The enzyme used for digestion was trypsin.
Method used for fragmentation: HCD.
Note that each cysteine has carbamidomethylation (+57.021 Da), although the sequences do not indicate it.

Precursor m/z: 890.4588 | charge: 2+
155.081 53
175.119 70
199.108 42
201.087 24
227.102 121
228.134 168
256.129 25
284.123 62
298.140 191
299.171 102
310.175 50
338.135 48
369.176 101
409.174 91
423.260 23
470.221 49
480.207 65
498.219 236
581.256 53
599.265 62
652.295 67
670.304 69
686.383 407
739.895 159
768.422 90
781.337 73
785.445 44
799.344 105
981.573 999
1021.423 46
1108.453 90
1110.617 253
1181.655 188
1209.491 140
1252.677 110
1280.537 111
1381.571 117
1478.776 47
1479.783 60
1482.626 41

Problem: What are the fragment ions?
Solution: y(1) (175.119); y(6) (686.383); y(7) (785.445); y(9) (981.573); y(10) (1110.617); y(11) (1181.655); y(12) (1252.677); y(14) (1478.776); y(14)(2+) (739.895); b(6) (599.265); b(7) (670.304); b(8) (799.344); y(7)-NH3 (768.422); b(2)-H2O (155.081); b(3)-H2O (284.123); b(6)-H2O (581.256); b(7)-H2O (652.295); b(8)-H2O (781.337); internal EP-CO (199.108); internal EA (201.087); internal EP (227.102); internal PEA (298.140); internal PEAA (369.176); internal PEAAE (498.219); y(14) isotope (1479.783)

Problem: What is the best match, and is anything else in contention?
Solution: ATEPEAAEPVVPSLVDR, 99%

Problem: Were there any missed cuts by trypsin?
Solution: There are none.

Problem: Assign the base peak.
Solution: For m/z 981.573, the assignment is y(9): the last 9 residues (PVVPSLVDR), charge 1+.